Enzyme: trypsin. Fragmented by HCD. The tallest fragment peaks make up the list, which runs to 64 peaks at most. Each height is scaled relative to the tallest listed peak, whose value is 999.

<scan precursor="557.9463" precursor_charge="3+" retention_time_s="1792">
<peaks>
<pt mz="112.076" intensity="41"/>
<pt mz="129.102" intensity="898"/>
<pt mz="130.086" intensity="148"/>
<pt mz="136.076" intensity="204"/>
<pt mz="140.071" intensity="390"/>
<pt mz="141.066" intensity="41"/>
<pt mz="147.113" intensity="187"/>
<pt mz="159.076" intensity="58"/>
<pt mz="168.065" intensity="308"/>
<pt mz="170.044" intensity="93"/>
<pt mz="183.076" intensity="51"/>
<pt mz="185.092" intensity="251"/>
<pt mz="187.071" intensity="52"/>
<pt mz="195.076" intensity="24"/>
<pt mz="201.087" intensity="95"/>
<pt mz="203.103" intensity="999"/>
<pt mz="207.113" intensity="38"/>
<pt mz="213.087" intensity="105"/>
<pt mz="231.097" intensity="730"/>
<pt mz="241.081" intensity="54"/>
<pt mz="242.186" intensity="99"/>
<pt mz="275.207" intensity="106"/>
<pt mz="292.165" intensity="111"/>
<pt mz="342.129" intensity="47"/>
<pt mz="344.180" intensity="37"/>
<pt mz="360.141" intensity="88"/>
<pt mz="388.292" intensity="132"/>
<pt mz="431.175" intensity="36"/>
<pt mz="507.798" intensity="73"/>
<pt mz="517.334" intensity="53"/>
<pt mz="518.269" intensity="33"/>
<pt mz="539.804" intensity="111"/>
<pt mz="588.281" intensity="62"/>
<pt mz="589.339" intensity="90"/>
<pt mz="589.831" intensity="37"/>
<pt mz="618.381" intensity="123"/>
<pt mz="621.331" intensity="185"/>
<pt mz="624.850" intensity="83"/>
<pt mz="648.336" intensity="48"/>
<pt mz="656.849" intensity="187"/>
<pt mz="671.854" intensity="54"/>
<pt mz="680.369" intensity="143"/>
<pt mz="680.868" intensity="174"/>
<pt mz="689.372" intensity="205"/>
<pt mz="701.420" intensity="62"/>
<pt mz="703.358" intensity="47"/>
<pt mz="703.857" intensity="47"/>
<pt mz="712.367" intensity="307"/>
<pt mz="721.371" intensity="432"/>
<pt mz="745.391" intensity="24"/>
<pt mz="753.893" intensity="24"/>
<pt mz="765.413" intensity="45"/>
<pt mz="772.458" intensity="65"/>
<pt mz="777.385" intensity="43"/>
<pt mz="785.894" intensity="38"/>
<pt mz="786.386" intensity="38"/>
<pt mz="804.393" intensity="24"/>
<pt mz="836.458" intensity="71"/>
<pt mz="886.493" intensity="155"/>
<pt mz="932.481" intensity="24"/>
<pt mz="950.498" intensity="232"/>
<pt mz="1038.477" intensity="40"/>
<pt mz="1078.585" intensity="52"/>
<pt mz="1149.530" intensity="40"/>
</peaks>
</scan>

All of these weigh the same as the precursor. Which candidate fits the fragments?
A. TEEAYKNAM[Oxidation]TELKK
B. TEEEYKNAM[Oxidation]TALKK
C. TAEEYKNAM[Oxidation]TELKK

A fits best. How many b and y ions match? 17 for A, 8 for B and 13 for C.

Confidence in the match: high
Annotated peaks: 147.113 is y1; 275.207 is y2; 388.292 is y3; 517.334 is y4; 618.381 is y5; 765.413 is y6; 836.458 is y7; 950.498 is y8; 1078.585 is y9; 539.804 is y9²⁺; 621.331 is y10²⁺; 656.849 is y11²⁺; 721.371 is y12²⁺; 785.894 is y13²⁺; 231.097 is b2; 360.141 is b3; 431.175 is b4; 129.102 is y1-H2O; 130.086 is y1-NH3; 701.420 is y6-CH4SO; 772.458 is y7-CH4SO; 886.493 is y8-CH4SO; 932.481 is y8-H2O; 507.798 is y9-CH4SO²⁺; 624.850 is y11-CH4SO²⁺; 648.336 is y11-NH3²⁺; 689.372 is y12-CH4SO²⁺; 712.367 is y12-H2O²⁺; 753.893 is y13-CH4SO²⁺; 777.385 is y13-NH3²⁺; 213.087 is b2-H2O; 342.129 is b3-H2O; 203.103 is a2; 183.076 is int. EA-H2O; 201.087 is int. EA; 242.186 is int. LK; 292.165 is int. YK; 344.180 is int. TEL; 136.076 is imm. Y